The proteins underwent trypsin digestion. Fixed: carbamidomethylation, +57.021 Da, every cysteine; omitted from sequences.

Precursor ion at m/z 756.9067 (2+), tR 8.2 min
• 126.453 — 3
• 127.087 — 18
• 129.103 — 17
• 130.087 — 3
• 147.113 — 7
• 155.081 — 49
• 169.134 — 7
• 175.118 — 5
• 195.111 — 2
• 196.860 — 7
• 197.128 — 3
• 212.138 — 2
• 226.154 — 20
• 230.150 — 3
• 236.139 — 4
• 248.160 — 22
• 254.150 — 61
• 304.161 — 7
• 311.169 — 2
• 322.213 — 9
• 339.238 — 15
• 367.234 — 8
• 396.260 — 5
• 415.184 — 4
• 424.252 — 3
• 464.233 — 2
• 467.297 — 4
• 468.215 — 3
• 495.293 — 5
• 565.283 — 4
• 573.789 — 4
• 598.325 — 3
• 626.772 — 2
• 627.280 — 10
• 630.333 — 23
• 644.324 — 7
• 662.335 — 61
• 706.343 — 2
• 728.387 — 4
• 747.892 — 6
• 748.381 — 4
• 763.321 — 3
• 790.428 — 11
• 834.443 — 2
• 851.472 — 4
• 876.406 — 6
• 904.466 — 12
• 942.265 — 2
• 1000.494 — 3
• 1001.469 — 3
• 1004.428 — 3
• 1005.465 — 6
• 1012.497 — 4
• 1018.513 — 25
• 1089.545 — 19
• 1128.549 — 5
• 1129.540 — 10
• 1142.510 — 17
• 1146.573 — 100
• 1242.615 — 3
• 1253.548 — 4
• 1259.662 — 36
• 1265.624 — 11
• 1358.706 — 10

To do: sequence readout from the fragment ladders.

Neutral mass 1511.799 Da (precursor m/z 756.9067, 2+).

y series | from C-terminus | start H2O + H+ (19.018):
y1 147.113: +128.095 = K
y2 248.160: +101.047 = T
y4 464.233: +216.073 = a gap that may be D + T, or E + S (this step gives no order)
y5 565.283: +101.050 = T
y6 662.335: +97.052 = P
y7 790.428: +128.093 = K
y8 904.466: +114.038 = N
y9 1018.513: +114.047 = N
y10 1089.545: +71.032 = A
y11 1146.573: +57.028 = G
y12 1259.662: +113.089 = L/I
Gap from the last y ion to MH+: 253.14 = a gap that may be P + R (this step gives no order)

We read the b series from the N-terminus, starting from a proton (1.007):
b2 155.081: +154.074 = a gap that may be G + P (this step gives no order)
b3 254.150: +99.069 = V
b4 367.234: +113.084 = L/I
b5 424.252: +57.018 = G
b6 495.293: +71.041 = A
b ion 851.472: +356.179 = an unresolved gap

What the steps support is <gap 154.074>VLGANNKPT<gap 216.073>TK; they leave the rest open. Leu and Ile weigh the same, so both are written L.

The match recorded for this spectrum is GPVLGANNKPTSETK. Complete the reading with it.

154.074 Da is GP, whose residues add up to 154.074.
216.073 Da is SE, whose residues add up to 216.075.
Peptide mass: 1511.794 Da (calculated).

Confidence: 99%
Peak labels: 1146.573 (y11); 662.335 (y6); 254.150 (b3); 155.081 (b2); 1259.662 (y12); 1018.513 (y9); 630.333 (y12(2+)); 248.160 (y2); 226.154 (a3); 1089.545 (y10); 127.087 (a2); 129.103 (y1-18); 339.238 (a4); 904.466 (y8); 1265.624 (b13); 790.428 (y7); 1129.540 (y11-17); 1358.706 (y13); 367.234 (b4); 147.113 (y1); 169.134 (int. PV-28); 644.324 (y6-18); 747.892 (precursor-18(2+)); 1128.549 (y11-18); 495.293 (b6); 396.260 (a5); 573.789 (y11(2+)); 467.297 (a6); 748.381 (precursor-17(2+)); 728.387 (y14(2+)); 236.139 (b3-18); 851.472 (b9); 415.184 (int. PTSE); 565.283 (y5); 230.150 (y2-18); 424.252 (b5); 1000.494 (y9-18); 130.087 (y1-17); 1242.615 (y12-17); 197.128 (int. PV); 464.233 (y4); 834.443 (b9-17); 706.343 (b8-17)